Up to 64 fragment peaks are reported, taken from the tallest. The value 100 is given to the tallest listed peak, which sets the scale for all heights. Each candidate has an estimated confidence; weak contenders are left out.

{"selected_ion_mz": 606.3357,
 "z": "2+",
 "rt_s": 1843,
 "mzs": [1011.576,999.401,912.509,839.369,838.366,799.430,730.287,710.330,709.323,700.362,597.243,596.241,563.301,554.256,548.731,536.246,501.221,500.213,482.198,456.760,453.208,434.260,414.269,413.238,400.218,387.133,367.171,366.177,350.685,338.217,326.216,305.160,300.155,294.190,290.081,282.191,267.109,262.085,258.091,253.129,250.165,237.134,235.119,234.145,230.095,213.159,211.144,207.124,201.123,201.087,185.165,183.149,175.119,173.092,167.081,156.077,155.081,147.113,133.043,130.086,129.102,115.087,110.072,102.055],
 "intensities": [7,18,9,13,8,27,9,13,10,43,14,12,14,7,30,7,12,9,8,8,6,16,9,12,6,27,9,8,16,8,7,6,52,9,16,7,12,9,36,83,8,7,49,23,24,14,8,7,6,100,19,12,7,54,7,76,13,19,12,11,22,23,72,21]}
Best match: AEVLVHESLSK
Assignment confidence: very high, 99%
Not ruled out: -
Modifications: none | Calculated monoisotopic mass: 1210.6558 Da | Precursor mass error: +0.9 ppm | Share of listed intensity explained: 44% | Backbone bonds with an ion: 8 of 10 | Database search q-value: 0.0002 | Measured neutral mass: 1210.657 Da | Order not fixed by the main ion series: A1-E2, S8-L9
What each peak is: 147.113 (y1), 234.145 (y2), 434.260 (y4), 563.301 (y5), 700.362 (y6), 350.685 (y6^2), 799.430 (y7), 400.218 (y7^2), 912.509 (y8), 456.760 (y8^2), 1011.576 (y9), 201.087 (b2), 300.155 (b3), 413.238 (b4), 129.102 (y1-H2O), 130.086 (y1-NH3), 173.092 (a2), 366.177 (internal VHE), 453.208 (internal VHES), 102.055 (immonium E), 110.072 (immonium H)

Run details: Derived from Synechococcus elongatus PCC 7942 = FACHB-805. Recorded for this sample: strain: PCC 7942; material: isolated thylakoid membranes; genotype: wild type; medium: BG11; treatment: growth light (40 µmol photons m-2 s-1); time: 14 days. Digestion: trypsin. Run on Q Exactive.